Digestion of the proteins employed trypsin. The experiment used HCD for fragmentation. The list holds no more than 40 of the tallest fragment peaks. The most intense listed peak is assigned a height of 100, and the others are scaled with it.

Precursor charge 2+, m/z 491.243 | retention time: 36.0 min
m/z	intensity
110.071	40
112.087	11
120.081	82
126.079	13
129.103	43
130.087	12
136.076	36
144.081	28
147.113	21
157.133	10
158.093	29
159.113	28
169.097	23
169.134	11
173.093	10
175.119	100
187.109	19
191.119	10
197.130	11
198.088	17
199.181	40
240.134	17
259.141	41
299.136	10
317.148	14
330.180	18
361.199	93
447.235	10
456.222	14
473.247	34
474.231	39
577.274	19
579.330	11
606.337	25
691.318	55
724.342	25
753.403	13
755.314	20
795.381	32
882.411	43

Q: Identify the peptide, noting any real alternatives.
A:
1) VSAFTDWR: very strong

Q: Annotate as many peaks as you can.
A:
112.087,imm(R-NH3)
120.081,imm(F)
158.093,y1-NH3
159.113,a2
169.097,b2-H2O
175.119,y1
187.109,b2
240.134,b3-H2O
361.199,y2
577.274,y4
724.342,y5
795.381,y6
882.411,y7

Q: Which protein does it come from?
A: Uncharacterized protein (LOC123151926, A0A3B6RDG9), residues 380 to 387 (other genes whose proteins hold it: 3).

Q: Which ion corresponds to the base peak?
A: For m/z 175.119, the assignment is y1: the last residue (R), charge 1+.